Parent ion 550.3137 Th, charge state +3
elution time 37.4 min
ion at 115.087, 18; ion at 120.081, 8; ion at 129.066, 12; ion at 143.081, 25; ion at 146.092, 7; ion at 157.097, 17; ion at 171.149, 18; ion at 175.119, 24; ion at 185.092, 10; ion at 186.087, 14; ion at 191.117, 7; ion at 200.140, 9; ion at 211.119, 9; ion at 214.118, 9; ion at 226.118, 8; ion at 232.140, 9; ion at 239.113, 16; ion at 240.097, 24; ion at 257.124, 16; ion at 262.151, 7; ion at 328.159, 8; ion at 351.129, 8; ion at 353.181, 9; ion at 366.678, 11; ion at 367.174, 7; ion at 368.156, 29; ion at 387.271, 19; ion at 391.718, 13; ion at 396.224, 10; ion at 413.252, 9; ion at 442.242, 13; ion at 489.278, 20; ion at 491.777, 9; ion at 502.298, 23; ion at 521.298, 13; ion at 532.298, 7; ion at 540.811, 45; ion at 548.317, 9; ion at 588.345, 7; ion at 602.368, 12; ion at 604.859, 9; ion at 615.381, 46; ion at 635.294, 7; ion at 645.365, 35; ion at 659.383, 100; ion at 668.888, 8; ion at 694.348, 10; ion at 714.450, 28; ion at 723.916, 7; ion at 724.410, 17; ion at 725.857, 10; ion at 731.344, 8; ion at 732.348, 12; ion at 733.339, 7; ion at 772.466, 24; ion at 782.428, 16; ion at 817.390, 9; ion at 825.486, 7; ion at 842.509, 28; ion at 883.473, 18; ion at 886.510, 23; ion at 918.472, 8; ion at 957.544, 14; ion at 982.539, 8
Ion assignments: 175.119: y1 | 588.345: y6 | 645.365: y7 | 782.428: y8 | 391.718: y8^2 | 883.473: y9 | 442.242: y9^2 | 982.539: y10 | 491.777: y10^2 | 548.317: y11^2 | 604.859: y12^2 | 668.888: y13^2 | 521.298: y15^3 | 185.092: b2 | 723.916: y14-H2O^2 | 724.410: y14-NH3^2 | 157.097: a2 | 367.174: internal-THGA
Proposed peptides:
1. SPQQLLVTHGALAGTR (prob. 90%)
Chemical formula: C71H121N23O22
Theoretical neutral mass: 1647.9057 Da
Error: +8.2 ppm
Matched intensity: 24%
Bonds covered: 11 of 15
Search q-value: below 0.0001
Measured neutral mass: 1647.919 Da
Stretches of unproven order: A11-T15
Probable co-eluting peptide: AAANLGINLSR, 2+, precursor 550.31. Ions: 143.081: b2 | 214.118: b3 | 262.151: y2 | 328.159: b4 | 489.278: y4 | 659.383: y6 | 772.466: y7 | 886.510: y8 | 957.544: y9

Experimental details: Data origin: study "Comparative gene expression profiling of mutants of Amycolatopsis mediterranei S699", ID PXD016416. Taxonomy: Amycolatopsis mediterranei S699. Experimental condition: material: cells. The digest was prepared with trypsin. Run on Q Exactive.